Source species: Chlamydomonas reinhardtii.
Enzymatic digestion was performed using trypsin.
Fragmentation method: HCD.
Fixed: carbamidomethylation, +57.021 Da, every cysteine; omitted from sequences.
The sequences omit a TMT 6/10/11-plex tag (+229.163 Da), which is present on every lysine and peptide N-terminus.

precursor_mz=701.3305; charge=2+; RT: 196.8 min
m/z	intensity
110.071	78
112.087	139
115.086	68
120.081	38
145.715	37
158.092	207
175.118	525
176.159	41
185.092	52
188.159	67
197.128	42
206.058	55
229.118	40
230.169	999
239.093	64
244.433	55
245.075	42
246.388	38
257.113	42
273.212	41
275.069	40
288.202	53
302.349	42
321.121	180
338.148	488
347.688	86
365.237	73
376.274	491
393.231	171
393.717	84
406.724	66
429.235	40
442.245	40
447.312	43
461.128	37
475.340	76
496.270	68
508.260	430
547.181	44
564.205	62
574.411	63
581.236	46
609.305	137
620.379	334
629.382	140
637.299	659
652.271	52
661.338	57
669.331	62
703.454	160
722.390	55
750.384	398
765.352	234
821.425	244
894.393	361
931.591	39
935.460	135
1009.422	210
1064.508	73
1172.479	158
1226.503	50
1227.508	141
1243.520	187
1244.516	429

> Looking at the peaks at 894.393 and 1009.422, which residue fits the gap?
It works out to 115.029, which fits aspartate (D) (residue mass 115.027).

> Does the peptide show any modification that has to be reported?
Yes; dioxidation on M8.

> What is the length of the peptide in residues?
A total of 9 residues.

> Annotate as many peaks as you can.
R-NH3 immonium	112.087
y1-NH3	158.092
y1	175.118
cleaved tag	230.169
internal DE	245.075
y2-NH3	321.121
y2	338.148
a1	365.237
b1	393.231
b2	508.260
y4-NH3	564.205
y4	581.236
a3	609.305
b3	637.299
y5	652.271
a4	722.390
b4	750.384
y6	765.352
b5	821.425
y7	894.393
b6	935.460
y8	1009.422
b7	1064.508

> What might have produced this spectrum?
1) YDEIANEM[+31.9898]R: 90%

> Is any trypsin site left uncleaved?
Zero missed sites.

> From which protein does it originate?
Elongation factor Tu, chloroplastic (CHLRE_12g498600v5, A0A2K3D3E1), residues 213 to 221 (not unique: other genes encoding it, 2).

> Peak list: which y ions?
y1, y2, y4, y5, y6, y7 and y8.